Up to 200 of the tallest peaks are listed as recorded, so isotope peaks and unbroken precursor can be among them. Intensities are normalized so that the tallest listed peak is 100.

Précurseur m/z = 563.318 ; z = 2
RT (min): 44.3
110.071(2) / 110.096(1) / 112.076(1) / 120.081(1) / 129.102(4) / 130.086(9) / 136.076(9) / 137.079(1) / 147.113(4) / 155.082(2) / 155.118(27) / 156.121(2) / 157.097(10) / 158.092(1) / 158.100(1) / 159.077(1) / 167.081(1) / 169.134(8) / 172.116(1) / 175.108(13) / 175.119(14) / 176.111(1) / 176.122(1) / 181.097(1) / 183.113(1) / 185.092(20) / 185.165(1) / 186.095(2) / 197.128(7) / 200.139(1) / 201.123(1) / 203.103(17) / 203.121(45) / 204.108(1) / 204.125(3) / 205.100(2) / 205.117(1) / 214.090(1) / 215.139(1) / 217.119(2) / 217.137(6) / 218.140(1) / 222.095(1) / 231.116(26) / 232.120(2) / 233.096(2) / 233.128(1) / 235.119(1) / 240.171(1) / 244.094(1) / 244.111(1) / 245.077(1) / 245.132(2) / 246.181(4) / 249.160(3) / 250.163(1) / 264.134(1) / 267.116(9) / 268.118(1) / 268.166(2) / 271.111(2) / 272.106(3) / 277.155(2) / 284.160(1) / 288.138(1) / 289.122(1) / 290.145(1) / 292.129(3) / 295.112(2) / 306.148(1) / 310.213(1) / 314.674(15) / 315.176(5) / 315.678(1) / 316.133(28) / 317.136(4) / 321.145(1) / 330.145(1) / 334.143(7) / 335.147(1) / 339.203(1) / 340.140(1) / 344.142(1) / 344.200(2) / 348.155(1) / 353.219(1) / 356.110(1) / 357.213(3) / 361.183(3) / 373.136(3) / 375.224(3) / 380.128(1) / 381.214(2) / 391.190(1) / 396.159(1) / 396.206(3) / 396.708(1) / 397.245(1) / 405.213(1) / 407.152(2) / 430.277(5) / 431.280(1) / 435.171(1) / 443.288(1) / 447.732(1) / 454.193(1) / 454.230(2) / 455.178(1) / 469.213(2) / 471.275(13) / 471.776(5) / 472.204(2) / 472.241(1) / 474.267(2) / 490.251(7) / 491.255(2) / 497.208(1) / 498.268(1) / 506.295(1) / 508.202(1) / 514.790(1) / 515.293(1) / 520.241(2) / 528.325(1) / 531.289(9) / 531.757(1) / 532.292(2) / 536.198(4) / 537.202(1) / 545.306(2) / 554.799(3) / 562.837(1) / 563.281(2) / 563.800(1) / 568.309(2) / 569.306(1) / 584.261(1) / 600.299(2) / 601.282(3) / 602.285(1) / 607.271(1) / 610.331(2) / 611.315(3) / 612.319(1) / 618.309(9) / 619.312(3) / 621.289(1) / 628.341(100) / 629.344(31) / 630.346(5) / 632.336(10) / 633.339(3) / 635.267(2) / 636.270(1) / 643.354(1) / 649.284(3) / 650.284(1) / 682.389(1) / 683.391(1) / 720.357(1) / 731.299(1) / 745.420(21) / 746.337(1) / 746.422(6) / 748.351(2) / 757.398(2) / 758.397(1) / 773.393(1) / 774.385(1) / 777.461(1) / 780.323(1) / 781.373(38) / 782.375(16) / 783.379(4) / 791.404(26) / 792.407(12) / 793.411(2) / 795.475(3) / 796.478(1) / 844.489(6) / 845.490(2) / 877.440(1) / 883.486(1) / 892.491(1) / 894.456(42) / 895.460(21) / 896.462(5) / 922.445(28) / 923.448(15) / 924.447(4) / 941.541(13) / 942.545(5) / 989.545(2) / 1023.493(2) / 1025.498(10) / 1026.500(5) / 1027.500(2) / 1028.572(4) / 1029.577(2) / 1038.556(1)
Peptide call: PSPVLSDGVVR (confidence 99%)
Chemical formula: C49H84N14O16; Cleavages seen: 8 of 10; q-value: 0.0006; Taxon: Mus musculus; Precursor neutral mass: 1124.621 Da; Stretches of unproven order: G8-V10
Annotation: a2 at 157.097 | y1-17 at 158.092 | a2 M+1 at 158.100 | b2-18 at 167.081 | y1 at 175.119 | y1 M+1 at 176.122 | b2 at 185.092 | b2 M+1 at 186.095 | b3-18 at 264.134 | a4 at 353.219 | b4 at 381.214 | y4 at 430.277 | y4 M+1 at 431.280 | y9^2 at 471.275 | y9^2 M+1 at 471.776 | y10^2 at 514.790 | y10^2 M+1 at 515.293 | y5 at 545.306 | parent-17^2 at 554.799 | y6 at 632.336 | y6 M+1 at 633.339 | y7 at 745.420 | y7 M+1 at 746.422 | y8 at 844.489 | y8 M+1 at 845.490 | y9 at 941.541 | y9 M+1 at 942.545 | y10 at 1028.572 | y10 M+1 at 1029.577

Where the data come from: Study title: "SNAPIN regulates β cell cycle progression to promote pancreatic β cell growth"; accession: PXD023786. In terms of species, the sample is from Mus musculus. Anti-Flag immunoprecipitation eluates from Min6 cells were reduced with DTT, alkylated with iodoacetamide, digested with trypsin on 10 kDa filters (FASP), desalted on StageTips, and analysed by shotgun LC-MS/MS on an Orbitrap Fusion Lumos. Sample conditions: strain: Min6; material: pancreatic beta cell line cells; treatment: anti-Flag pull-down; extract: Flag immunoprecipitation eluate. Proteins were proteolysed with trypsin. Instrument and fragmentation method: Orbitrap Fusion Lumos, HCD.